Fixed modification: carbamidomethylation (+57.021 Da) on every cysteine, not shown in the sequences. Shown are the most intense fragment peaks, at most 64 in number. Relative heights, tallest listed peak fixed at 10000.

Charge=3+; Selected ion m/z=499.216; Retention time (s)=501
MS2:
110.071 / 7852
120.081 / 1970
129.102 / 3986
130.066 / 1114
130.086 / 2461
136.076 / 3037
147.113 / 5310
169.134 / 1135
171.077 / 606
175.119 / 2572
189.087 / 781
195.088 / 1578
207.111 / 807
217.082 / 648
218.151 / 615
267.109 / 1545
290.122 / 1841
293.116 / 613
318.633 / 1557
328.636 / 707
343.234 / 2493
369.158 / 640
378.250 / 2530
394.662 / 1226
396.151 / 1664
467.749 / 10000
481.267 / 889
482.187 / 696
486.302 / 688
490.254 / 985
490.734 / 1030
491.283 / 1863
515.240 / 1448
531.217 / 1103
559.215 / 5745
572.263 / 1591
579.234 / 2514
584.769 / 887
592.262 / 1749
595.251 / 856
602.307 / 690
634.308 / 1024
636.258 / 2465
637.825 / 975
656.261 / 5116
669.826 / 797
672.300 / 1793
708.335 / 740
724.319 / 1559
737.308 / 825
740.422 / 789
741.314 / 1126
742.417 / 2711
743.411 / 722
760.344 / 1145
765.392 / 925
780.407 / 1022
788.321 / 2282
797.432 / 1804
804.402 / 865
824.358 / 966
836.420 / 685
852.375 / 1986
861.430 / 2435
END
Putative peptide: HEEYLSTGPM(ox)CR [99%]
PTMs: oxidation on M10; Chemical formula: C61H94N18O22S2; Theoretical neutral mass: 1494.6231 Da; Intensity explained: 35%; Cleavages seen: 9 of 11; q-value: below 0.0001; Order not shown by the fragments: H1-E2, M10-C11
Ions assigned: 110.071: imm H, 559.215: b4+, 136.076: imm Y, 175.119: y1+, 579.234: y4+, 636.258: y5+, 290.122: y4++, 672.300: b5+, 396.151: b3+, 572.263: y5-CH4SO+, 318.633: y5++, 267.109: b2+, 515.240: y4-CH4SO+, 760.344: y7-CH4SO+, 741.314: b6-H2O+, 531.217: a4+, 737.308: y6+, 482.187: y3+, 369.158: y6++

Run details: The material is from Scophthalmus maximus. Experimental condition: material: liver lipid droplets; time: 48 hours post-injection; treatment: PBS injection (control). Digestion of the proteins employed trypsin. The measurements used Q Exactive HF as the mass spectrometer and HCD for fragmentation.